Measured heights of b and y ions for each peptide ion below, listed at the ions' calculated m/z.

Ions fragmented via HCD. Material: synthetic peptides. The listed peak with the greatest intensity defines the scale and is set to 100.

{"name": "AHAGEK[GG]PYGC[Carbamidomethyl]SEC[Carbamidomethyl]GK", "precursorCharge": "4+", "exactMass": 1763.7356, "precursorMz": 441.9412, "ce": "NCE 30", "mass_to_charge": [147.113, 204.134, 209.103, 280.140, 290.623, 337.162, 354.675, 364.165, 370.639, 403.201, 466.204, 484.733, 493.208, 513.244, 529.208, 580.240, 593.259, 708.342, 740.270, 797.292, 960.355], "relInt": [16, 33, 97, 41, 6, 16, 47, 89, 11, 34, 43, 18, 30, 17, 42, 100, 6, 23, 17, 48, 24], "annotation": ["y1", "y2", "b2", "b3", "y5++", "b4", "b6++", "y3", "y6++", "b7++", "b5", "b8++", "y4", "b9++", "y9++", "y5", "b10++", "b6", "y6", "y7", "y8"]}

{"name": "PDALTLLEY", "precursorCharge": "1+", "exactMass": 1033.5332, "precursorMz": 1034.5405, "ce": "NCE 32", "mass_to_charge": [213.087, 284.124, 397.208, 498.256, 611.340, 724.424], "relInt": [26, 100, 58, 55, 50, 13], "annotation": ["b2", "b3", "b4", "b5", "b6", "b7"]}

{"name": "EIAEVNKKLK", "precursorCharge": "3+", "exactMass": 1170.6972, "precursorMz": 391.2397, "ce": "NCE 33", "mass_to_charge": [147.113, 260.197, 315.719, 365.253, 388.292, 429.774, 465.293, 513.303, 516.387, 630.430, 729.498, 858.541], "relInt": [100, 37, 14, 35, 33, 29, 59, 4, 24, 53, 45, 5], "annotation": ["y1", "y2", "y5++", "y6++", "y3", "y7++", "y8++", "b9++", "y4", "y5", "y6", "y7"]}

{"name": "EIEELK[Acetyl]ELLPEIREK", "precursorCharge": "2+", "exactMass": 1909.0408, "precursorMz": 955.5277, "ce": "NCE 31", "mass_to_charge": [243.134, 372.177, 432.257, 501.219, 545.341, 614.303, 648.880, 674.383, 705.422, 769.943, 771.436, 784.409, 834.464, 884.520, 913.451, 997.604, 1026.535, 1126.647, 1139.619, 1296.752, 1409.836, 1538.879, 1667.921], "relInt": [8, 12, 8, 13, 14, 7, 3, 2, 2, 3, 100, 10, 5, 34, 11, 27, 8, 38, 1, 29, 10, 5, 3], "annotation": ["b2", "b3", "y3", "b4", "y4", "b5", "y10++", "y5", "y11++", "y12++", "y6", "b6", "y13++", "y7", "b7", "y8", "b8", "y9", "b9", "y10", "y11", "y12", "y13"]}

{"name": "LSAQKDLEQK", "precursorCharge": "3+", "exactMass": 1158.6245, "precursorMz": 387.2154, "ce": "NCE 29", "mass_to_charge": [147.113, 201.123, 275.171, 380.714, 404.214, 444.743, 480.261, 517.298, 523.777, 632.325, 643.341, 760.420, 888.479], "relInt": [35, 21, 24, 8, 13, 14, 44, 26, 100, 54, 13, 75, 17], "annotation": ["y1", "b2", "y2", "y6++", "y3", "y7++", "y8++", "y4", "y9++", "y5", "b6", "y6", "y7"]}

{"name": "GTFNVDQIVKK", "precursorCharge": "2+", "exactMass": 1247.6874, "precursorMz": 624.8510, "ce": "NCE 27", "mass_to_charge": [147.113, 159.076, 275.208, 306.145, 374.276, 415.261, 420.188, 472.282, 487.360, 519.256, 545.816, 596.340, 615.419, 634.283, 730.446, 762.342, 829.514, 875.426, 943.557, 974.494, 1090.625, 1102.589], "relInt": [19, 12, 31, 4, 18, 1, 13, 20, 7, 16, 100, 17, 28, 9, 79, 4, 47, 10, 58, 13, 26, 3], "annotation": ["y1", "b2", "y2", "b3", "y3", "y7++", "b4", "y8++", "y4", "b5", "y9++", "y10++", "y5", "b6", "y6", "b7", "y7", "b8", "y8", "b9", "y9", "b10"]}

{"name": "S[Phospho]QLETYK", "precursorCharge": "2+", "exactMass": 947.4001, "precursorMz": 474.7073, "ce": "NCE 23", "mass_to_charge": [147.113, 296.064, 310.176, 327.179, 391.208, 409.148, 411.224, 538.191, 540.266, 653.350, 781.409], "relInt": [13, 8, 8, 2, 3, 4, 16, 1, 48, 100, 10], "annotation": ["y1", "b2", "y2", "y5++", "y6++", "b3", "y3", "b4", "y4", "y5", "y6"]}

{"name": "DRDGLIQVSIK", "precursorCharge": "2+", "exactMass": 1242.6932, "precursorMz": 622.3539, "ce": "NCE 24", "mass_to_charge": [147.113, 260.197, 272.135, 347.229, 387.162, 399.709, 446.297, 449.243, 492.759, 557.268, 564.840, 574.356, 670.352, 687.440, 798.410, 857.545, 897.479, 972.572, 984.511, 1097.595], "relInt": [23, 13, 4, 21, 9, 8, 8, 9, 11, 4, 100, 6, 12, 3, 13, 7, 17, 5, 24, 25], "annotation": ["y1", "y2", "b2", "y3", "b3", "b7++", "y4", "b8++", "b9++", "b5", "y10++", "y5", "b6", "y6", "b7", "y8", "b8", "y9", "b9", "b10"]}

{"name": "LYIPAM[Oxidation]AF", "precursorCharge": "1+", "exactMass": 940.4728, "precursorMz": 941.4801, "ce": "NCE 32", "mass_to_charge": [166.086, 237.123, 277.155, 384.159, 390.239, 455.196, 487.292, 552.249, 558.329, 665.333, 705.364], "relInt": [2, 1, 30, 27, 4, 7, 2, 100, 1, 10, 1], "annotation": ["y1", "y2", "b2", "y3", "b3", "y4", "b4", "y5", "b5", "y6", "b6"]}

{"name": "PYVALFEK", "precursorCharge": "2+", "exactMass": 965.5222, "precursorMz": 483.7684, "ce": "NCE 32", "mass_to_charge": [147.113, 261.123, 276.155, 360.192, 423.224, 431.229, 536.308, 544.313, 607.345, 691.381, 706.413, 869.477], "relInt": [29, 88, 28, 22, 52, 15, 27, 10, 58, 3, 100, 70], "annotation": ["y1", "b2", "y2", "b3", "y3", "b4", "y4", "b5", "y5", "b6", "y6", "y7"]}

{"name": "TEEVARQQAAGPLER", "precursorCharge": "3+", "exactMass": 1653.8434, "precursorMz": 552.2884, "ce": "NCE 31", "mass_to_charge": [175.119, 231.098, 257.653, 360.140, 471.736, 514.298, 563.310, 571.320, 598.828, 642.357, 648.363, 712.884, 713.394, 777.405, 841.453, 969.511], "relInt": [4, 24, 3, 8, 2, 4, 6, 12, 24, 13, 30, 100, 78, 12, 2, 2], "annotation": ["y1", "b2", "y4++", "b3", "b8++", "y4", "y10++", "y5", "y11++", "y6", "y12++", "y13++", "y7", "y14++", "y8", "y9"]}

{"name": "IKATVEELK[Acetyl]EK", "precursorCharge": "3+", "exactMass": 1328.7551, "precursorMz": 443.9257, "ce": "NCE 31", "mass_to_charge": [147.113, 207.639, 223.634, 242.186, 276.155, 280.176, 313.223, 321.695, 414.271, 446.261, 513.340, 559.345, 608.843, 642.382, 688.388, 771.425, 817.430, 916.499, 1017.546, 1088.583], "relInt": [18, 1, 2, 11, 39, 8, 2, 3, 9, 100, 16, 68, 15, 11, 59, 10, 28, 2, 4, 2], "annotation": ["y1", "b4++", "y3++", "b2", "y2", "y4++", "b3", "b6++", "b4", "y3", "b5", "y4", "y10++", "b6", "y5", "b7", "y6", "y7", "y8", "y9"]}

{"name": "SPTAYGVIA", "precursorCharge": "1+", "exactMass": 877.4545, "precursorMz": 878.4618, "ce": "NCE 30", "mass_to_charge": [185.092, 203.139, 286.140, 357.177, 520.240, 522.292, 577.262, 676.330, 789.414], "relInt": [21, 15, 24, 73, 27, 6, 68, 100, 11], "annotation": ["b2", "y2", "b3", "b4", "b5", "y5", "b6", "b7", "b8"]}

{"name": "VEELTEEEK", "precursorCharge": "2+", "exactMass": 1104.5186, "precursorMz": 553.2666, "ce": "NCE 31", "mass_to_charge": [147.113, 229.118, 276.155, 318.148, 358.161, 374.690, 405.198, 471.245, 534.241, 635.288, 748.372, 877.415, 1006.458], "relInt": [9, 80, 10, 1, 21, 2, 10, 2, 16, 46, 36, 100, 38], "annotation": ["y1", "b2", "y2", "y5++", "b3", "y6++", "y3", "b4", "y4", "y5", "y6", "y7", "y8"]}